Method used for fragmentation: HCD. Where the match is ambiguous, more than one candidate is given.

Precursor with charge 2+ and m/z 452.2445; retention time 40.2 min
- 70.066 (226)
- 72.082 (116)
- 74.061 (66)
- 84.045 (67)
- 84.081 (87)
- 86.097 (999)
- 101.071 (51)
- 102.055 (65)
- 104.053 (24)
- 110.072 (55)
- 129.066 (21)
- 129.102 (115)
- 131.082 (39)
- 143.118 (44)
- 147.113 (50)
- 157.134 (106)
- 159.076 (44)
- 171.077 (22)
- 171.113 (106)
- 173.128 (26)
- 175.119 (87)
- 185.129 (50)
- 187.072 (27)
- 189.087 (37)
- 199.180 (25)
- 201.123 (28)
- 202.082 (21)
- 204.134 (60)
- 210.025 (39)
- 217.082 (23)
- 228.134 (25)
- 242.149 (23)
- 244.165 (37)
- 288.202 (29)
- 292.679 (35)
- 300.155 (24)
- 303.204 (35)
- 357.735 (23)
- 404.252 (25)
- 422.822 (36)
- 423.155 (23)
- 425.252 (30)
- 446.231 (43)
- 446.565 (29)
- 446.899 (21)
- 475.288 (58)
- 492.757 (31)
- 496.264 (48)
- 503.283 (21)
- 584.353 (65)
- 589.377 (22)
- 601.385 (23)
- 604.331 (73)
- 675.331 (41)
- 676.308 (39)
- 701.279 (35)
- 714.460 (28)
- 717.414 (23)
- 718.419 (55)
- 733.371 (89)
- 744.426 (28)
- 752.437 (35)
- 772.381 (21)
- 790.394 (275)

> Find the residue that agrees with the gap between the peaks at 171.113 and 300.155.
Between the peaks lies a gap of 129.042, matching glutamine (Q) with deamidation, for which the residue mass is 129.043.

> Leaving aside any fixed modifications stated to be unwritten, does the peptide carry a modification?
Yes; deamidation on Q3.

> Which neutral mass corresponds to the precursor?
Multiplying (m/z − 1.00728) by 2 gives a neutral mass of 902.474 Da.

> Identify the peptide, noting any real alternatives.
LGQ(deam)EATVGK 99%

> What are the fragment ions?
72.082 imm V, 74.061 imm T, 84.045 imm E-H2O, 84.081 imm K-NH3, 86.097 imm L/I, 102.055 imm E, 129.102 y1-H2O, 143.118 a2, 147.113 y1, 159.076 internal-GQ(deam)-CO, 171.113 b2, 173.128 internal-TV-CO, 187.072 internal-GQ(deam), 201.123 internal-TV, 204.134 y2, 300.155 b3, 303.204 y3, 404.252 y4, 475.288 y5, 604.331 y6, 733.371 y7, 772.381 y8-H2O, 790.394 y8

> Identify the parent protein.
ATP-citrate synthase (ACLY, P53396), residues 89 to 97.

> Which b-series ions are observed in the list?
b2 and b3.